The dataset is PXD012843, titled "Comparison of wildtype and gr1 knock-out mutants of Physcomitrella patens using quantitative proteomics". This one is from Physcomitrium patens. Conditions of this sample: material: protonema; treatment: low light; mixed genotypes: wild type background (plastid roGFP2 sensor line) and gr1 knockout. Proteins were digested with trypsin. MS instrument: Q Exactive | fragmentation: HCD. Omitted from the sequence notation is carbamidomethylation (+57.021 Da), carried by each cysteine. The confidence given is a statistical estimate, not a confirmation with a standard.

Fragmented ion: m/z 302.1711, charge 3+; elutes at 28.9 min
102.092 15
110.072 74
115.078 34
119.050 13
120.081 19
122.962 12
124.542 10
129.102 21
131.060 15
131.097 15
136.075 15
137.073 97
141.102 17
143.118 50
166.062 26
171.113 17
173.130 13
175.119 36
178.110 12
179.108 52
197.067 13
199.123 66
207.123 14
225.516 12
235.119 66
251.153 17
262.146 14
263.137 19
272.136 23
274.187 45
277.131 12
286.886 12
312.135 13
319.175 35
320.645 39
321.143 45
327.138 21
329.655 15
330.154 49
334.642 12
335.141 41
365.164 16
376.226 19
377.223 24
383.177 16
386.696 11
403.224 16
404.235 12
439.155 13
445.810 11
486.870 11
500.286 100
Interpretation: VAPHPEVR
Confidence: firm
Lower-ranked matches: none found
PTMs: none
Formula: C40H65N13O11
Precursor mass error: -1.3 ppm
Backbone bonds with an ion: 5 of 7
Protein: Peptidase M6-like domain-containing protein (LOC112290453, A0A7I4AJ60)
Protein positions: 72-79
Cleavage: one end was not made by the enzyme
Residues the ladder does not order: V1-A2, P5-E6
Identified fragments: y1 at 175.119, y2 at 274.187, y4 at 500.286, y5++ at 319.175, b2 at 171.113, a2 at 143.118, Imm-H at 110.072